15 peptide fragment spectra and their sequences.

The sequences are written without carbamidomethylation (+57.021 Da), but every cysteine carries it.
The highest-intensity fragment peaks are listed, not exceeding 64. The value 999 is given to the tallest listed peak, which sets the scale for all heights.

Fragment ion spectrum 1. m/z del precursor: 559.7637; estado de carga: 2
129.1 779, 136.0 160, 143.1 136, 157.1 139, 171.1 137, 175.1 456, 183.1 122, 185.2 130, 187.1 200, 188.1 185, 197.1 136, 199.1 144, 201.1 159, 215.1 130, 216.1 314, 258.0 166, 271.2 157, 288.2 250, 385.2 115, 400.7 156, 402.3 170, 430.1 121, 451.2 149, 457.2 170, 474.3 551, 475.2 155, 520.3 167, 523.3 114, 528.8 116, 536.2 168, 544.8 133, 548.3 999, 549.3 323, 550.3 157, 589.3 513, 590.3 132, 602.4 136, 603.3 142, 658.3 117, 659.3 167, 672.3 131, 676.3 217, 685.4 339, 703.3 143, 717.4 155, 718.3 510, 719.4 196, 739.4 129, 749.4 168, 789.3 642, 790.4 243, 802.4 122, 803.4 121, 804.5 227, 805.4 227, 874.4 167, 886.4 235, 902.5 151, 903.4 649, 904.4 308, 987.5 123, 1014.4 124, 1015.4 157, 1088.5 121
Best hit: NTNAEDWIR
ID confidence: almost certain, 99%
Alternatives: none in contention
Error: -2.1 ppm
Intensity explained: 39%
Order taken from the database: N1-T2
Peak assignments: 175.1 -> y1, 288.2 -> y2, 474.3 -> y3, 589.3 -> y4, 718.3 -> y5, 789.3 -> y6, 903.4 -> y7, 216.1 -> b2, 157.1 -> y1-H2O, 271.2 -> y2-NH3, 886.4 -> y7-NH3, 987.5 -> y8-NH3, 199.1 -> b2-NH3, 475.2 -> y3 isotope, 590.3 -> y4 isotope, 719.4 -> y5 isotope, 790.4 -> y6 isotope, 904.4 -> y7 isotope

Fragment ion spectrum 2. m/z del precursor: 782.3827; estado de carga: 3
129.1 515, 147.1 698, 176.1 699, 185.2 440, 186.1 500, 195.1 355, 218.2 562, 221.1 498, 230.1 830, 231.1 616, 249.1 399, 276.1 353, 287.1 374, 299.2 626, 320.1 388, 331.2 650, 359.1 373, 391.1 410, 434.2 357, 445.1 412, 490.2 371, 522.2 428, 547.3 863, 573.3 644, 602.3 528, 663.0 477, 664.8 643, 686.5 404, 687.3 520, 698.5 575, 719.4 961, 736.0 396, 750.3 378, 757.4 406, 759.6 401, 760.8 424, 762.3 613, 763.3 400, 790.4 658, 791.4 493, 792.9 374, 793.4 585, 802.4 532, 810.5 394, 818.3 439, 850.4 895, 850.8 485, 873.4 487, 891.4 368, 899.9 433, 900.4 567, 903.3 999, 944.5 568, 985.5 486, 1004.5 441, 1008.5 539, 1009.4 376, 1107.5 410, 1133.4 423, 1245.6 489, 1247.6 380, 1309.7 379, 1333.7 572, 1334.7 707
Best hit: FTQGLVDFGASDVAM[+15.9949]KDSEIAK
ID confidence: almost certain, 99%
Alternatives: none in contention
Error: +0.3 ppm
Intensity explained: 27%
Order taken from the database: F1-T2, Q3-G4, L5-V6, G9-A10, S11-D12, A14-M15, K16-E19
Peak assignments: 147.1 -> y1, 218.2 -> y2, 331.2 -> y3, 790.4 -> y7, 1008.5 -> y9, 1107.5 -> y10, 1309.7 -> y12, 719.4 -> y14++, 792.9 -> y15++, 850.4 -> y16++, 249.1 -> b2, 434.2 -> b4, 221.1 -> a2, 547.3 -> y5 or b5, 899.9 -> y17++ or b17++, 1009.4 -> y9 isotope

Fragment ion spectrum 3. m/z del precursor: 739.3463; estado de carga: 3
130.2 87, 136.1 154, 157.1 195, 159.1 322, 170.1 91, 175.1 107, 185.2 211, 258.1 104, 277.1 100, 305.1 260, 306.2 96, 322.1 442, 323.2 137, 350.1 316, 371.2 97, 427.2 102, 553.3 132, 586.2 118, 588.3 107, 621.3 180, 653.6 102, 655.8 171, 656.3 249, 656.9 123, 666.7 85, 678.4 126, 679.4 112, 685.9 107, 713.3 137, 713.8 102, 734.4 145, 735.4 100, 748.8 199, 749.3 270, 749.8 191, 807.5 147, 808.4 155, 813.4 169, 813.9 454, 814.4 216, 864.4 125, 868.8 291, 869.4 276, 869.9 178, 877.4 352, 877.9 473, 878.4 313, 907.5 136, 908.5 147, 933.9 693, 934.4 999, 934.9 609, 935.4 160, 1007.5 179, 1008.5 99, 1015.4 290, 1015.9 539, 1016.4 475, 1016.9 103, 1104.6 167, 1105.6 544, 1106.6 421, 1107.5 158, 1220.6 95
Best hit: WYLQEADRYQELAQCSR
ID confidence: almost certain, 99%
Alternatives: none in contention
Error: +2.4 ppm
Intensity explained: 34%
Order taken from the database: R8-E11, A13-S16
Peak assignments: 175.1 -> y1, 621.3 -> y5, 734.4 -> y6, 656.3 -> y10++, 713.3 -> y11++, 749.3 -> y12++, 813.9 -> y13++, 877.9 -> y14++, 934.4 -> y15++, 1015.9 -> y16++, 350.1 -> b2, 157.1 -> y1-H2O, 322.1 -> a2, 136.1 -> immonium Y, 159.1 -> immonium W

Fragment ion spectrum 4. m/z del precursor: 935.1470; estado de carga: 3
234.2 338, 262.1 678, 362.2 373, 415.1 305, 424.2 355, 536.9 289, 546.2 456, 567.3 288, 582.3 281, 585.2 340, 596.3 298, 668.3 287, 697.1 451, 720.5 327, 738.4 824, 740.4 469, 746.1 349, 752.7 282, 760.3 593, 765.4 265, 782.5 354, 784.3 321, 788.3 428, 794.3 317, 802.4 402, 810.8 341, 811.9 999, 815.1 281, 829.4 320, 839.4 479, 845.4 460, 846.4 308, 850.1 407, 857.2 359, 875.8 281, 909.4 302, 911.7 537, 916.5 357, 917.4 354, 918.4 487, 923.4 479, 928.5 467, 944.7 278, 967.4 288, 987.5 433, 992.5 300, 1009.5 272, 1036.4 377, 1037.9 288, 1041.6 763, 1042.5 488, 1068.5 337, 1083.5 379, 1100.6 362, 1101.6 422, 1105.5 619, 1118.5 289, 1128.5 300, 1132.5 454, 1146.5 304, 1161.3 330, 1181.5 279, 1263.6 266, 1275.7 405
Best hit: KSTTEQLQAIADNQGILM[+15.9949]ANNALQSK
ID confidence: highly likely, 90%
Alternatives: none in contention
Error: +0.4 ppm
Intensity explained: 23%
Order taken from the database: K1-L7, A11-Q14, G15-I16, A19-N21, A22-L23, S25-K26
Peak assignments: 234.2 -> y2, 362.2 -> y3, 546.2 -> y5, 845.4 -> y8, 992.5 -> y9, 1105.5 -> y10, 1275.7 -> y12, 909.4 -> y17++, 944.7 -> y18++, 788.3 -> b7, 916.5 -> b8, 987.5 -> b9, 1100.6 -> b10, 850.1 -> b16++, 846.4 -> y8 isotope

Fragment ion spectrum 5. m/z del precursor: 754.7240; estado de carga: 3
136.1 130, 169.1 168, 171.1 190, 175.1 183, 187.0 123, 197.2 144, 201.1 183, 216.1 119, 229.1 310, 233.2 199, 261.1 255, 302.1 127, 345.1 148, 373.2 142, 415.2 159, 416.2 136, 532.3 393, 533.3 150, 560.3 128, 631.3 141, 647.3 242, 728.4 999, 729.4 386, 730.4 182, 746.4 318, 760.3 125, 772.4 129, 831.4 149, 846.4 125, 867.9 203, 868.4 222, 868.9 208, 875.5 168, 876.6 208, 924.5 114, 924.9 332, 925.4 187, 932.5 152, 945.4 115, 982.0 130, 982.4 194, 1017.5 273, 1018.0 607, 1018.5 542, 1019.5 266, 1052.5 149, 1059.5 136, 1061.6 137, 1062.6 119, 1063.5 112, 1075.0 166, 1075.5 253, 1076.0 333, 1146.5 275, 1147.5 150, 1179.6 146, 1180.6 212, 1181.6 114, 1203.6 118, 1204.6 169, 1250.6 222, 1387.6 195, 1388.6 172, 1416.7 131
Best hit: LDADIYRPDAAGEFPVILMR
ID confidence: almost certain, 99%
Alternatives: none in contention
Error: -0.6 ppm
Intensity explained: 42%
Order taken from the database: Y6-D9, G12-E13, I17-M19
Peak assignments: 175.1 -> y1, 532.3 -> y4, 631.3 -> y5, 728.4 -> y6, 875.5 -> y7, 1061.6 -> y9, 1203.6 -> y11, 868.4 -> y15++, 924.9 -> y16++, 982.4 -> y17++, 1018.0 -> y18++, 1075.5 -> y19++, 229.1 -> b2, 415.2 -> b4, 1059.5 -> b9, 1387.6 -> b13, 201.1 -> a2, 136.1 -> immonium Y, 533.3 -> y4 isotope, 729.4 -> y6 isotope, 1388.6 -> b13 isotope

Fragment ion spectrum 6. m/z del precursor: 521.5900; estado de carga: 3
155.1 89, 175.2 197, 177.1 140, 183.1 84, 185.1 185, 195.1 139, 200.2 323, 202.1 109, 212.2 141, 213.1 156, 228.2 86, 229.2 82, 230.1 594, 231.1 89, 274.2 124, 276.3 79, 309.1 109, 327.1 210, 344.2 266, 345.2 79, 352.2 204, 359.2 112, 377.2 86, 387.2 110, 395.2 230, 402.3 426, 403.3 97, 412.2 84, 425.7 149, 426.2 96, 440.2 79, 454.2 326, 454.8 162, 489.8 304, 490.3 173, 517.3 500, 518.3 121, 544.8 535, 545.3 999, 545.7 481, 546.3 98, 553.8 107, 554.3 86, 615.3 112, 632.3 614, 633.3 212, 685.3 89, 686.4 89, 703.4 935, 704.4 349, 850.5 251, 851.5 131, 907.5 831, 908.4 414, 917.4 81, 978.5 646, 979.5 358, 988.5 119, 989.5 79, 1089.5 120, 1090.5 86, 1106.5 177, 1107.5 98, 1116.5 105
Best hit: DNNIQAGFADDKVR
ID confidence: almost certain, 99%
Alternatives: none in contention
Error: -0.2 ppm
Intensity explained: 62%
Order taken from the database: D1-N2
Peak assignments: 175.2 -> y1, 274.2 -> y2, 402.3 -> y3, 517.3 -> y4, 632.3 -> y5, 703.4 -> y6, 352.2 -> y6++, 850.5 -> y7, 425.7 -> y7++, 907.5 -> y8, 454.2 -> y8++, 978.5 -> y9, 489.8 -> y9++, 1106.5 -> y10, 553.8 -> y10++, 230.1 -> b2, 344.2 -> b3, 615.3 -> y5-NH3, 213.1 -> b2-NH3, 440.2 -> b4-NH3, 202.1 -> a2, 327.1 -> b3-NH3 or y9+++, 403.3 -> y3 isotope, 518.3 -> y4 isotope, 633.3 -> y5 isotope, 704.4 -> y6 isotope, 851.5 -> y7 isotope, 908.4 -> y8 isotope, 979.5 -> y9 isotope, 1107.5 -> y10 isotope

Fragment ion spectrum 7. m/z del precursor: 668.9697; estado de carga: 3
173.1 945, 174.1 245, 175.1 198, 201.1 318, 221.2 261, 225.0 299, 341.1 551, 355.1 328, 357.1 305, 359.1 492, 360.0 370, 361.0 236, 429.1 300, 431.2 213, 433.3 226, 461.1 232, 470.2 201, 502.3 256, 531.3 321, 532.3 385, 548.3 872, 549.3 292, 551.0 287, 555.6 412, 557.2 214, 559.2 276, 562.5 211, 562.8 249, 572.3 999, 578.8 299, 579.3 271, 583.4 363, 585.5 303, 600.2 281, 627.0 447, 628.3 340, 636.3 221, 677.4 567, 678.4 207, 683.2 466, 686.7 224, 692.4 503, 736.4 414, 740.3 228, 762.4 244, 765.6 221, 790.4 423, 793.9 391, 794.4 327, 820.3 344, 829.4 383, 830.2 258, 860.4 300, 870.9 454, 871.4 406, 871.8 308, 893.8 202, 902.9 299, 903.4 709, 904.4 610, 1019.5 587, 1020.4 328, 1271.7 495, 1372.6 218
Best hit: SIM[+15.9949]ADVTDHDNLESGTQR
ID confidence: almost certain, 99%
Alternatives: none in contention
Error: +0.9 ppm
Intensity explained: 35%
Order taken from the database: S1-I2, D10-N11, S14-Q17
Peak assignments: 175.1 -> y1, 548.3 -> y5, 677.4 -> y6, 790.4 -> y7, 1019.5 -> y9, 578.8 -> y10++, 1271.7 -> y11, 636.3 -> y11++, 1372.6 -> y12, 686.7 -> y12++, 736.4 -> y13++, 793.9 -> y14++, 829.4 -> y15++, 903.4 -> y16++, 201.1 -> b2, 173.1 -> a2, 549.3 -> y5 isotope, 678.4 -> y6 isotope, 1020.4 -> y9 isotope

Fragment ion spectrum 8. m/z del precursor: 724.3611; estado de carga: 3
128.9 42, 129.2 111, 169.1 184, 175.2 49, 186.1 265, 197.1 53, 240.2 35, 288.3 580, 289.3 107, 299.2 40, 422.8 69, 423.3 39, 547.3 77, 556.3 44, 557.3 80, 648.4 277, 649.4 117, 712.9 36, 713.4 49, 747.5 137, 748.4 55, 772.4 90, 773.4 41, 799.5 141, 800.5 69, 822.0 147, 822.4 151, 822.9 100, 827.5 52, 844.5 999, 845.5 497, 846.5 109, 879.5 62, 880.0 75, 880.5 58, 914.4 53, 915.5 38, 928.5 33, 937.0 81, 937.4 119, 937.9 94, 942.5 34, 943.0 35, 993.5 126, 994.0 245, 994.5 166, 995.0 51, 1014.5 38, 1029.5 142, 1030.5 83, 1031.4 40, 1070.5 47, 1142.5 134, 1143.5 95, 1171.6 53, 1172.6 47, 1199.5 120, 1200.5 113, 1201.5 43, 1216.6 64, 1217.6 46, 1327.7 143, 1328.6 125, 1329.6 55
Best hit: GQLDDSRPSNEKPVTGSDLR
ID confidence: almost certain, 99%
Alternatives: none in contention
Error: +0.0 ppm
Intensity explained: 61%
Order taken from the database: G1-Q2, S6-R7, P8-N10, G16-D18
Peak assignments: 175.2 -> y1, 288.3 -> y2, 547.3 -> y5, 648.4 -> y6, 747.5 -> y7, 844.5 -> y8, 422.8 -> y8++, 822.0 -> y15++, 879.5 -> y16++, 937.4 -> y17++, 993.5 -> y18++, 186.1 -> b2, 299.2 -> b3, 772.4 -> b7, 1070.5 -> b10, 1199.5 -> b11, 1327.7 -> b12, 712.9 -> b13++, 942.5 -> b18++, 827.5 -> y8-NH3, 169.1 -> b2-NH3, 649.4 -> y6 isotope, 748.4 -> y7 isotope, 773.4 -> b7 isotope, 845.5 -> y8 isotope, 1200.5 -> b11 isotope, 1328.6 -> b12 isotope

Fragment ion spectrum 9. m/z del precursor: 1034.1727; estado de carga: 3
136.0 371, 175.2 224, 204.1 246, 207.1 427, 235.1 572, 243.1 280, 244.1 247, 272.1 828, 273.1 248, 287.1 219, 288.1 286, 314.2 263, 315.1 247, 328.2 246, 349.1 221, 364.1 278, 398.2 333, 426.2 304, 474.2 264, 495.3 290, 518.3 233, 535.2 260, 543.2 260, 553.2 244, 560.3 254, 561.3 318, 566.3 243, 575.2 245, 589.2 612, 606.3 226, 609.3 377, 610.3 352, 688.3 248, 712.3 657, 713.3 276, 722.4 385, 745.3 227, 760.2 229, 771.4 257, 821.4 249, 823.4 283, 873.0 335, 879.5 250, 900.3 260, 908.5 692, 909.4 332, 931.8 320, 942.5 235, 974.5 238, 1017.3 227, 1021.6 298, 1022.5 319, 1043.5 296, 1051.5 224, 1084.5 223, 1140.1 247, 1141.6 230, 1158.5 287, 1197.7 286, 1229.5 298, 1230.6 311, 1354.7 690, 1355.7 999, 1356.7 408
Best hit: AYEAGNISEAFGM[+15.9949]GTAATIAHISVINYQGK
ID confidence: highly likely, 90%
Alternatives: none in contention
Error: -0.3 ppm
Intensity explained: 32%
Order taken from the database: A1-Y2, A4-N6, I7-F11, G12-I19, A20-H21, Y27-Q28, G29-K30
Peak assignments: 204.1 -> y2, 495.3 -> y4, 609.3 -> y5, 722.4 -> y6, 821.4 -> y7, 908.5 -> y8, 1021.6 -> y9, 1229.5 -> y11, 974.5 -> y19++, 235.1 -> b2, 364.1 -> b3, 606.3 -> b6, 314.2 -> y3-H2O, 1141.6 -> y10-NH3, 474.2 -> b5-H2O, 589.2 -> b6-NH3, 207.1 -> a2, 136.0 -> immonium Y, 909.4 -> y8 isotope

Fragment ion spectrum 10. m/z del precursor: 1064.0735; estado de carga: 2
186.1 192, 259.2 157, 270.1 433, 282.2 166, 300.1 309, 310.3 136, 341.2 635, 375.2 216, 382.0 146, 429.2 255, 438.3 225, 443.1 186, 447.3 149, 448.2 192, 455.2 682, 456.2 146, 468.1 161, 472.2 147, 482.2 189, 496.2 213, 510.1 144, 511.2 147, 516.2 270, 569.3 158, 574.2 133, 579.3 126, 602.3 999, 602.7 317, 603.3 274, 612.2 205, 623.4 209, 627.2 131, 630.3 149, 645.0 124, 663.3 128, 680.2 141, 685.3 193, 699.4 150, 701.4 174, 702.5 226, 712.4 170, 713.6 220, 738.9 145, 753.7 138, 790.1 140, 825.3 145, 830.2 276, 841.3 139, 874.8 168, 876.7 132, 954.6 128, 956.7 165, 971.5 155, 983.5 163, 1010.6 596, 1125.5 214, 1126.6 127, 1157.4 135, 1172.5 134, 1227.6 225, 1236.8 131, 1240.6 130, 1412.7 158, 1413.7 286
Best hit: [+42.0106]-INANFLADTDPLVAEIIQK
ID confidence: almost certain, 99%
Alternatives: none in contention
Error: +3.1 ppm
Intensity explained: 33%
Order taken from the database: I1-N2, A7-T9, P11-V13, E15-K19
Peak assignments: 630.3 -> y5, 701.4 -> y6, 1010.6 -> y9, 1125.5 -> y10, 1412.7 -> y13, 270.1 -> b2, 341.2 -> b3, 455.2 -> b4, 602.3 -> b5, 438.3 -> b4-NH3, 456.2 -> b4 isotope, 1126.6 -> y10 isotope

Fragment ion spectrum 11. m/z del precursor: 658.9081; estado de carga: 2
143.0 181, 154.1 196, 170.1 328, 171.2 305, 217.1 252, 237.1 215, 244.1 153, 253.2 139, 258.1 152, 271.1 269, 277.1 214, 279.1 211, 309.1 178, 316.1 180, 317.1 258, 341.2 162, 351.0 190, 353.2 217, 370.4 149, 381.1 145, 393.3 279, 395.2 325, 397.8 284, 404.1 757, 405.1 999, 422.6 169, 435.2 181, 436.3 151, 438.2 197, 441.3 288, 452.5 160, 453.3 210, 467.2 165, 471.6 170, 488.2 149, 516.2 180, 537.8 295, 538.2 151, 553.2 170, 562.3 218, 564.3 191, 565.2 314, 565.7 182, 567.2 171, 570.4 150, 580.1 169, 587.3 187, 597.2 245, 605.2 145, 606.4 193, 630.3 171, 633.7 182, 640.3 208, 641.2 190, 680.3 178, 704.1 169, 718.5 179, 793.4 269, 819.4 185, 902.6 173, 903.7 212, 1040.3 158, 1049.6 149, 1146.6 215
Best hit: AVPFAILFAIVR
ID confidence: highly likely, 90%
Alternatives: none in contention
Error: +0.0 ppm
Intensity explained: 11%
Order taken from the database: A1-V2, A5-I6, F8-R12
Peak assignments: 605.2 -> y5, 718.5 -> y6, 902.6 -> y8, 1049.6 -> y9, 1146.6 -> y10, 441.3 -> y4-NH3, 587.3 -> y5-H2O, 143.0 -> a2

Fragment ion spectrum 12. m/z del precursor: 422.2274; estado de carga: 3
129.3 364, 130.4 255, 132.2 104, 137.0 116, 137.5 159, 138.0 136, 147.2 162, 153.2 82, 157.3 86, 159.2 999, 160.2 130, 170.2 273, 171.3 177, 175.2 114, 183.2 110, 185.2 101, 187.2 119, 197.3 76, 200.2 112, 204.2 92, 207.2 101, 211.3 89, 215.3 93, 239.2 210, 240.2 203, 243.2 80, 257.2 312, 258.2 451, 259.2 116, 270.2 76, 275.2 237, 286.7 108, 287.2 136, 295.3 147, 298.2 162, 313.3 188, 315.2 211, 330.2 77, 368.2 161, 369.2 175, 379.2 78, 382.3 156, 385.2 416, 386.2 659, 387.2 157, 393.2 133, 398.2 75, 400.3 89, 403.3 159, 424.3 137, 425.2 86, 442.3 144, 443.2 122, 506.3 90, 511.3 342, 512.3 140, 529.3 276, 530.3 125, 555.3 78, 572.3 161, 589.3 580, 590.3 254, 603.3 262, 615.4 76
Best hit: KALESFWQQK
ID confidence: almost certain, 99%
Alternatives: none in contention
Error: -0.6 ppm
Intensity explained: 47%
Order taken from the database: K1-A2
Peak assignments: 147.2 -> y1, 275.2 -> y2, 403.3 -> y3, 589.3 -> y4, 200.2 -> b2, 313.3 -> b3, 157.3 -> b3++, 442.3 -> b4, 529.3 -> b5, 257.2 -> y2-H2O, 385.2 -> y3-H2O, 386.2 -> y3-NH3, 572.3 -> y4-NH3, 424.3 -> b4-H2O, 511.3 -> b5-H2O, 159.2 -> immonium W, 387.2 -> y3-NH3 isotope, 512.3 -> b5-H2O isotope, 530.3 -> b5 isotope, 590.3 -> y4 isotope

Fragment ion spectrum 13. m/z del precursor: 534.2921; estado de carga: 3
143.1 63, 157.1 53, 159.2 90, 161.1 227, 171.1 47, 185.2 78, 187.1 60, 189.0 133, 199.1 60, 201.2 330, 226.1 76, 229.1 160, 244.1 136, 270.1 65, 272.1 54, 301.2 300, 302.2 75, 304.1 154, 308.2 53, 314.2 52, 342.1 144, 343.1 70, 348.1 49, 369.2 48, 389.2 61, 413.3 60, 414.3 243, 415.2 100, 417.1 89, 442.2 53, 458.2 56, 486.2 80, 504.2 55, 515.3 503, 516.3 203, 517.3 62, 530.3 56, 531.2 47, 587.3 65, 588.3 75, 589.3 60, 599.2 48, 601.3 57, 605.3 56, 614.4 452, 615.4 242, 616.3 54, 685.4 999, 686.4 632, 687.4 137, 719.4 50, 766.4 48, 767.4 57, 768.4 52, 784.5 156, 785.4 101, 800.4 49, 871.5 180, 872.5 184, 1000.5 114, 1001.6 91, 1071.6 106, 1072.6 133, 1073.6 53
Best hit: GMDILAESVAVTLGPK
ID confidence: almost certain, 99%
Alternatives: none in contention
Error: +0.2 ppm
Intensity explained: 56%
Order taken from the database: G1-M2, P15-K16
Peak assignments: 244.1 -> y2, 301.2 -> y3, 414.3 -> y4, 515.3 -> y5, 614.4 -> y6, 685.4 -> y7, 784.5 -> y8, 871.5 -> y9, 1000.5 -> y10, 1071.6 -> y11, 189.0 -> b2, 304.1 -> b3, 417.1 -> b4, 530.3 -> b5, 601.3 -> b6, 226.1 -> y2-H2O, 171.1 -> b2-H2O, 161.1 -> a2, 389.2 -> a4, 516.3 -> y5 isotope, 615.4 -> y6 isotope, 785.4 -> y8 isotope, 1001.6 -> y10 isotope

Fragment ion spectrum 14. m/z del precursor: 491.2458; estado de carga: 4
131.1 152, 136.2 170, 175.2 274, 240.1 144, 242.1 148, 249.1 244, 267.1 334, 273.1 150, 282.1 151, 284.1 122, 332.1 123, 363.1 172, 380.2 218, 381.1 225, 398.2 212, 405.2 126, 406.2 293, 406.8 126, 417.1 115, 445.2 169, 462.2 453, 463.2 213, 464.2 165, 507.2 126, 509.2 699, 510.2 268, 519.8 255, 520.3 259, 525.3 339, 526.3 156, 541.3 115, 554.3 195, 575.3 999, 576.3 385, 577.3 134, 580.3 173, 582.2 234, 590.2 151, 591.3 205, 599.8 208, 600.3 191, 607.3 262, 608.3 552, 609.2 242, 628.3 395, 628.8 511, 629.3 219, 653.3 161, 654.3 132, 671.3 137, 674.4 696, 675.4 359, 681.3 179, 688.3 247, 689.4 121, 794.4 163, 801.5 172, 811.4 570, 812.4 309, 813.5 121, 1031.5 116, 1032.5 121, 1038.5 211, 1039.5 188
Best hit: EHNQVVGCGGLHVIGTER
ID confidence: almost certain, 99%
Alternatives: none in contention
Error: +0.2 ppm
Intensity explained: 53%
Order taken from the database: E1-H2, C8-L11, T16-E17
Peak assignments: 175.2 -> y1, 405.2 -> y3, 462.2 -> y4, 575.3 -> y5, 674.4 -> y6, 811.4 -> y7, 406.2 -> y7++, 599.8 -> y11++, 628.8 -> y12++, 267.1 -> b2, 381.1 -> b3, 509.2 -> b4, 608.3 -> b5, 445.2 -> y4-NH3, 794.4 -> y7-NH3, 363.1 -> b3-H2O, 590.2 -> b5-H2O, 580.3 -> a5, 519.8 -> y10++ or b10++, 1038.5 -> y10 or b10, 510.2 -> b4 isotope, 609.2 -> b5 isotope, 675.4 -> y6 isotope, 812.4 -> y7 isotope

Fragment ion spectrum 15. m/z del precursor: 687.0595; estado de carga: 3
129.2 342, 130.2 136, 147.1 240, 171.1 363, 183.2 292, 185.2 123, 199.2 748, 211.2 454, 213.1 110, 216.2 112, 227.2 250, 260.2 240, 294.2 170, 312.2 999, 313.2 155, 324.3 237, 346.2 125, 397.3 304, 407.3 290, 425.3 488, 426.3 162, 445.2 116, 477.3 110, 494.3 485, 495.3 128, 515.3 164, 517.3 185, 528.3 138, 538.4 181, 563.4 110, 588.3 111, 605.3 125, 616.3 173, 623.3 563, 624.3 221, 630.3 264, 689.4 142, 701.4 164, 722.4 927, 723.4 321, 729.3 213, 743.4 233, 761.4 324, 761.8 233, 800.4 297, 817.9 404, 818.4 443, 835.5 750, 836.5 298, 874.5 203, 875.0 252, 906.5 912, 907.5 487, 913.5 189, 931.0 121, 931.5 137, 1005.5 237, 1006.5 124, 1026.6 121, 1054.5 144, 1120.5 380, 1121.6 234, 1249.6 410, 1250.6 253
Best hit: TPLIIGSKEDVALVESFIK
ID confidence: almost certain, 99%
Alternatives: none in contention
Error: -2.2 ppm
Intensity explained: 70%
Order taken from the database: T1-P2, G6-S7
Peak assignments: 147.1 -> y1, 260.2 -> y2, 407.3 -> y3, 494.3 -> y4, 623.3 -> y5, 722.4 -> y6, 835.5 -> y7, 906.5 -> y8, 1005.5 -> y9, 1120.5 -> y10, 1249.6 -> y11, 689.4 -> y12++, 761.4 -> y14++, 817.9 -> y15++, 875.0 -> y16++, 931.5 -> y17++, 199.2 -> b2, 312.2 -> b3, 425.3 -> b4, 538.4 -> b5, 1054.5 -> b10, 129.2 -> y1-H2O, 477.3 -> y4-NH3, 605.3 -> y5-H2O, 616.3 -> y11-H2O++, 294.2 -> b3-H2O, 171.1 -> a2, 426.3 -> b4 isotope, 495.3 -> y4 isotope, 624.3 -> y5 isotope, 723.4 -> y6 isotope, 836.5 -> y7 isotope, 907.5 -> y8 isotope, 1006.5 -> y9 isotope, 1121.6 -> y10 isotope, 1250.6 -> y11 isotope

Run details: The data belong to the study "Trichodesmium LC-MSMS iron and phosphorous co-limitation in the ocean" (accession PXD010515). The sample analysed here came from Trichodesmium erythraeum IMS101. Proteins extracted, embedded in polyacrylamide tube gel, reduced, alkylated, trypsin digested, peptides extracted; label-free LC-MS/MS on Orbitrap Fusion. Sample conditions: strain: IMS101. Digest: trypsin. The instrument used was Orbitrap Fusion. The fragment scans are low resolution (about ±0.5 m/z).